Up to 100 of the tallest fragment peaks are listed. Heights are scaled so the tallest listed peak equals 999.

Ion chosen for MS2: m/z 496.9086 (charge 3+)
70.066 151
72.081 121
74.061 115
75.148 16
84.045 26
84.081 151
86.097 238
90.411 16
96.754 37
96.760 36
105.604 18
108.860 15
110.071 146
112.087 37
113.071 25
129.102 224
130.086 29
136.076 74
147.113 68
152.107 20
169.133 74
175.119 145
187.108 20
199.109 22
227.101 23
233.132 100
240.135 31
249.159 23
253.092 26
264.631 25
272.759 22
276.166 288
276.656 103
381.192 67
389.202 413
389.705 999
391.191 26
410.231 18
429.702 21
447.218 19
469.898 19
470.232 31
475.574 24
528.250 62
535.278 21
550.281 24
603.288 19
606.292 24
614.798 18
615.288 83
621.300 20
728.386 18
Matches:
* M(+15.99)IEKENISHDTR: 99%
Modified residues: oxidation on M1
Calculated monoisotopic mass: 1487.7038 Da
Mass error: +0.1 ppm
Matched intensity: 35%
Backbone bonds with an ion: 7 of 11
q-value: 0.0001
Protein match: NADH-cytochrome b5 reductase (TRIADDRAFT_52127, B3RLU5)
Observed mass: 1487.704 Da
Fragment assignments: 175.12 y1, 276.17 y2, 391.19 y3, 528.25 y4, 264.63 y4++, 615.29 y5, 550.28 y9++, 614.80 y10++, 606.29 y10-NH3++, 233.13 a2, 475.57 precursor-CH4SO+++, 74.06 T immonium, 84.05 E-H2O immonium, 84.08 K-NH3 immonium, 86.10 L/I immonium, 110.07 H immonium, 112.09 R-NH3 immonium

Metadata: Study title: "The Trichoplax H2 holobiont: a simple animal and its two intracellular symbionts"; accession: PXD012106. Origin (species): Trichoplax sp. H2. The sample: material: whole animals. The protease here was trypsin. MS instrument: Q Exactive | fragmentation: HCD.